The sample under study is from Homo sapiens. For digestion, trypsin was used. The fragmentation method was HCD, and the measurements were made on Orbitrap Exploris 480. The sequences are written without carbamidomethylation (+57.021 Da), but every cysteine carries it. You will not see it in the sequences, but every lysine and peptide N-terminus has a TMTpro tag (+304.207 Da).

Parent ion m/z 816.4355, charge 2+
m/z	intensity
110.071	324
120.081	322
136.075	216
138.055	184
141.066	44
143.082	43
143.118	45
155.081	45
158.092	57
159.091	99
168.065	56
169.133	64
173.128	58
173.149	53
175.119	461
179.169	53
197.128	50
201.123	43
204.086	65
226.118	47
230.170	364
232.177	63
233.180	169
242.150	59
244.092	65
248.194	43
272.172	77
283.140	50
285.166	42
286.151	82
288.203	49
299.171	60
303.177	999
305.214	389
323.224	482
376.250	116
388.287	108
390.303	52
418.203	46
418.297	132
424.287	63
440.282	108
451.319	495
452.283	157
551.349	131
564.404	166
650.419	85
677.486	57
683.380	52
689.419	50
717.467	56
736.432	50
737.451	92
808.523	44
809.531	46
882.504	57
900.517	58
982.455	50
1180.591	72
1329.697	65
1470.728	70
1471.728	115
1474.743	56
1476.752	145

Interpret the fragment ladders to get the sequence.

Given a precursor m/z of 816.4355 and a charge of 2+, the neutral mass equals 1630.856 Da.

Series: y; read from: C-terminus; start: water plus a proton (19.018):
y1 175.119: +156.101 = R
y2 303.177: +128.058 = Q
y3 418.203: +115.026 = tentatively D
y? 982.455: +564.252 = a gap, left open
y? 1180.591: +198.136 = tentatively V + V
How far from the last y ion to MH+? 451.27 = F with the terminal +304.21

b ladder as read from the N-terminus, with a proton (1.007) as the base:
b1 452.283: +451.276 = F with the terminal +304.21
b2 551.349: +99.066 = V
b3 650.419: +99.070 = V
b4 737.451: +87.032 = S
b5 900.517: +163.066 = Y
b? 1329.697: +429.180 = a gap, left open
MH+ less water exceeds the last b ion by 284.16, corresponding to a gap consistent with Q + R

Between the cleavages of b 900.517 and y 418.203, by the precursor mass: 314.15 = a gap consistent with Q + W

Reading, N- to C-terminus: FVVSY{314.15}{115.026}QR (unresolved stretches are given as masses).

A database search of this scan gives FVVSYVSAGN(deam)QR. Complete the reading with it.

314.15: VSAG, 314.159 by calculation
115.026: N(deam), 115.027 by calculation
The peptide's calculated mass is 1630.864 Da.

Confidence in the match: 0.99
What each peak is: 175.119 -> y1, 303.177 -> y2, 418.203 -> y3, 982.455 -> y9, 1180.591 -> y11, 452.283 -> b1, 551.349 -> b2, 650.419 -> b3, 737.451 -> b4, 900.517 -> b5, 1329.697 -> b10, 158.092 -> y1-NH3, 285.166 -> y2-H2O, 286.151 -> y2-NH3, 882.504 -> b5-H2O, 424.287 -> a1, 244.092 -> internal-AGN(deam), 120.081 -> imm(F), 136.075 -> imm(Y), 305.214 -> intact tag